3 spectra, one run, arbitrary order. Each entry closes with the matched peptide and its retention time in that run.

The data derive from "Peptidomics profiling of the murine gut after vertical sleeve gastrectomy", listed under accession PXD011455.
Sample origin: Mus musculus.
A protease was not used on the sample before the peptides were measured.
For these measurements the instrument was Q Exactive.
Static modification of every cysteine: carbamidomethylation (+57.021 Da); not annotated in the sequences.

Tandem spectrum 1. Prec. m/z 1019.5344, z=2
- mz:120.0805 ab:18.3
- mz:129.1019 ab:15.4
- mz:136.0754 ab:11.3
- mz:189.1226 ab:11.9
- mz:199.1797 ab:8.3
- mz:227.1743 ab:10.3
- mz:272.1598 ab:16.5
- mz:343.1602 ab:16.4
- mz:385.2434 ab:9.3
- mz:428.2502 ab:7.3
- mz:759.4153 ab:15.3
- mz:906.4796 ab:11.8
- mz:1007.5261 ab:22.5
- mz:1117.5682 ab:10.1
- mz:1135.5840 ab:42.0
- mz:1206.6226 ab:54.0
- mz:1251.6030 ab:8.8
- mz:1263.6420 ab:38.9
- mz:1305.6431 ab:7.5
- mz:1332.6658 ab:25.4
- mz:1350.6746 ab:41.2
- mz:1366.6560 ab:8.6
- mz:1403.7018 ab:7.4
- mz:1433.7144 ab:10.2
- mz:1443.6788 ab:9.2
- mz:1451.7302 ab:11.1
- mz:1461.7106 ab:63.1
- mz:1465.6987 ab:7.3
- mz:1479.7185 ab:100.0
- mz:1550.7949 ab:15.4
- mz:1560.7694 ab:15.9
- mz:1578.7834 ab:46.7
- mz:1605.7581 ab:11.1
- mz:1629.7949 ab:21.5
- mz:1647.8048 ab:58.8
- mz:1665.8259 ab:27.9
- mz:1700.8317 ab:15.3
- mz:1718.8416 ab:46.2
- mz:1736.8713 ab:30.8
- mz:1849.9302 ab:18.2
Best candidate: IDNIFRFTQAGSEVSALLG - 0.99
Peak labels: b13 at 1479.7185; b13-H2O at 1461.7106; b15-H2O at 1647.8048; b10 at 1206.6226; b14 at 1578.7834; b16-H2O at 1718.8416; b9 at 1135.5840; b12 at 1350.6746; b11 at 1263.6420; b15 at 1665.8259; b12-H2O at 1332.6658; b8 at 1007.5261; F immonium at 120.0805; b17 at 1849.9302; int. SAL at 272.1598; b3 at 343.1602; b14-H2O at 1560.7694; a14 at 1550.7949; b6 at 759.4153; y2 at 189.1226; b7 at 906.4796; a13 at 1451.7302; int. LL at 227.1743; b9-H2O at 1117.5682; int. SALL at 385.2434; int. LL-CO at 199.1797
RT (min): 72.1

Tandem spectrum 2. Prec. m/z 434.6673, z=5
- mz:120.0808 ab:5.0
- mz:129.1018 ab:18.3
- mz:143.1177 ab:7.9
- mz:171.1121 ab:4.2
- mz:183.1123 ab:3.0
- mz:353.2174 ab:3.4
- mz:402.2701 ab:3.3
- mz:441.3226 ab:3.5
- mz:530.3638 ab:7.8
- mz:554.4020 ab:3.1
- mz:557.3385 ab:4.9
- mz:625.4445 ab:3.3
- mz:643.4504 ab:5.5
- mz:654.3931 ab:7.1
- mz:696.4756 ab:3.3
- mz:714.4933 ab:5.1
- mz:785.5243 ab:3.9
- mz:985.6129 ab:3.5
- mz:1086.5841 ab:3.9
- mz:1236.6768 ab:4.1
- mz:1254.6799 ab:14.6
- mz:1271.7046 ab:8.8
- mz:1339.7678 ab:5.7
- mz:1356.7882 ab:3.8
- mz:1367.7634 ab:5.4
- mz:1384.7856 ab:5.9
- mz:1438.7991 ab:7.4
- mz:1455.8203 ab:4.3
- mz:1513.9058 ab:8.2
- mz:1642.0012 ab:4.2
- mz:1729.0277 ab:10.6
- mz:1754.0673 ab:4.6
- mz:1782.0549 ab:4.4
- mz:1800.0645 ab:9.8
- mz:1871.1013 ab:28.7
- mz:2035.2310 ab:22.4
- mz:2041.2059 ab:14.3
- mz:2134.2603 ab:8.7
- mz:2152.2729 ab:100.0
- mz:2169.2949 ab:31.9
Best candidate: KAVAASKERSGVSLAALKKALA - 0.99
Peak labels: prec at 2169.2949; y19 at 1871.1013; b13-NH3 at 1254.6799; y21 at 2041.2059; y17 at 1729.0277; y18 at 1800.0645; b13 at 1271.7046; y15 at 1513.9058; y5 at 530.3638; b15-NH3 at 1438.7991; b14 at 1384.7856; y6 at 643.4504; b14-NH3 at 1367.7634; y18-H2O at 1782.0549; b15 at 1455.8203; y16 at 1642.0012; y8 at 785.5243; a14 at 1356.7882; b4-NH3 at 353.2174; y4 at 402.2701; b2-NH3 at 183.1123
RT (min): 35.7

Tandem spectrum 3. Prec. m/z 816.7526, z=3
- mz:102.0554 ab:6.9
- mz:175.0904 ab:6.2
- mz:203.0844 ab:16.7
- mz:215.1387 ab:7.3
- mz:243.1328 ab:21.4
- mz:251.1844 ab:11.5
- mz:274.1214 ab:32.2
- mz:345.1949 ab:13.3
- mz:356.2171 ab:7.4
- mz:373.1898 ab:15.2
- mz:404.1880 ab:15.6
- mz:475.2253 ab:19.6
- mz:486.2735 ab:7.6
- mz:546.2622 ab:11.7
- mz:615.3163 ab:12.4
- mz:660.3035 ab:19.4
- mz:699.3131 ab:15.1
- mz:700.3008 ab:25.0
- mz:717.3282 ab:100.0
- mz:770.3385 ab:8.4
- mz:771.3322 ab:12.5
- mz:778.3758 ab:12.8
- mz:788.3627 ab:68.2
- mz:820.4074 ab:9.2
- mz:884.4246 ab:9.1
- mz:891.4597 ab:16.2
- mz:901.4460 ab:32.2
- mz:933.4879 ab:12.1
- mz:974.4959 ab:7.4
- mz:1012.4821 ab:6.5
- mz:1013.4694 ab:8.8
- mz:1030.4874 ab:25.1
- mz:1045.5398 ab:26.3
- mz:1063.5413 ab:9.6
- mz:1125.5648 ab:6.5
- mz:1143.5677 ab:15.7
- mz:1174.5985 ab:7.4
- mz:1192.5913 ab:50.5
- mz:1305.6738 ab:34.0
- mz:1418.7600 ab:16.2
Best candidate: MAAVLEYLTAEILELAGNAARDN - 0.99
Peak labels: y7 at 717.3282; y8 at 788.3627; b11 at 1192.5913; b12 at 1305.6738; y9 at 901.4460; b3 at 274.1214; b10-H2O at 1045.5398; y10 at 1030.4874; y7-NH3 at 700.3008; int. LE at 243.1328; y4 at 475.2253; y6 at 660.3035; b2 at 203.0844; b8 at 891.4597; b13 at 1418.7600; y11 at 1143.5677; y3 at 404.1880; b4 at 373.1898; y7-H2O at 699.3131; a4 at 345.1949; b7 at 778.3758; y8-NH3 at 771.3322; b6 at 615.3163; y5 at 546.2622; b10 at 1063.5413; y9-NH3 at 884.4246; y10-NH3 at 1013.4694; b5 at 486.2735; b9-H2O at 974.4959; int. EIL at 356.2171; int. LT at 215.1387; E immonium at 102.0554; y10-H2O at 1012.4821; y11-H2O at 1125.5648; a2 at 175.0904
RT (min): 94.2